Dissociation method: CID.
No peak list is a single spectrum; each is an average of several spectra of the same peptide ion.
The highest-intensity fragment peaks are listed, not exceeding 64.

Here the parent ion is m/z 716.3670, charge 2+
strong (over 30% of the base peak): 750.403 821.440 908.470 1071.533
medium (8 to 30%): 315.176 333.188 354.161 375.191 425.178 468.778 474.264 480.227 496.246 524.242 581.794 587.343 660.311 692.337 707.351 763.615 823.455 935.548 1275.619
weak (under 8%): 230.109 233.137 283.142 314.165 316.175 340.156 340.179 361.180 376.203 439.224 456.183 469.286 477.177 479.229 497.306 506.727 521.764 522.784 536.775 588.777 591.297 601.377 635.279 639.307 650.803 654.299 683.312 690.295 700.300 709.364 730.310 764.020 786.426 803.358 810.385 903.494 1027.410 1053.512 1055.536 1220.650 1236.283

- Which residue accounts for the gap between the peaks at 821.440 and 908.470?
  The spacing comes out at 87.030. That corresponds to serine (S), residue mass 87.032.

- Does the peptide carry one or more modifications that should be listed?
  Negative.

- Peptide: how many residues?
  13 residues long.

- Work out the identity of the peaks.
  375.191 is y3 +AER, 474.264 is y4 +V, 587.343 is y5 +L, 750.403 is y6 +Y, 821.440 is y7 +A, 908.470 is y8 +S, 1071.533 is y9 +Y, 1275.619 is y11 +GF, 361.180 is b4, 524.242 is b5 +Y, 1053.512 is y9-18, 333.188 is a4, 496.246 is a5, 707.351 is parent-18^2+

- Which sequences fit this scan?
  GVGFYSAYLVAER
Estimated confidence: firm, 99%